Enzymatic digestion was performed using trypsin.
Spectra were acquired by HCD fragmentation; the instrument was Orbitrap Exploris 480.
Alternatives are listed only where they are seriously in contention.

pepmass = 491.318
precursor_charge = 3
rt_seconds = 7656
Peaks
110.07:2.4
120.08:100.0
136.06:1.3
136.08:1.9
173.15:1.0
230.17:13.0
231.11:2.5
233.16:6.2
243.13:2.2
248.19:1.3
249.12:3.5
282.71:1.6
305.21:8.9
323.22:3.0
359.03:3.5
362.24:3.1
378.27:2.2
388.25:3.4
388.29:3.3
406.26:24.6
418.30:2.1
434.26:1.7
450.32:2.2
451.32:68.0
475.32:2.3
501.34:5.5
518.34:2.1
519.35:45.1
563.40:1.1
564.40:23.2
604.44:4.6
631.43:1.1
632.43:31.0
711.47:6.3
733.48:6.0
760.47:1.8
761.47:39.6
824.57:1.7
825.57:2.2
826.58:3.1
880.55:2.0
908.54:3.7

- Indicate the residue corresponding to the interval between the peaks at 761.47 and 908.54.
  Spacing 147.07 -> phenylalanine (F), residue mass 147.07.

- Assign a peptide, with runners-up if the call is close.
  #1 (tmtpro)-TLLEFLK(tmtpro) (confidence 99%)

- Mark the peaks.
  * 120.08 = immonium F
* 243.13 = LE internal
* 282.71 = y2 2+
* 305.21 = cleaved tag
* 378.27 = a1
* 406.26 = b1
* 451.32 = y1
* 501.34 = b2-H2O
* 519.35 = b2
* 564.40 = y2
* 604.44 = a3
* 632.43 = b3
* 711.47 = y3
* 733.48 = a4
* 761.47 = b4
* 880.55 = a5
* 908.54 = b5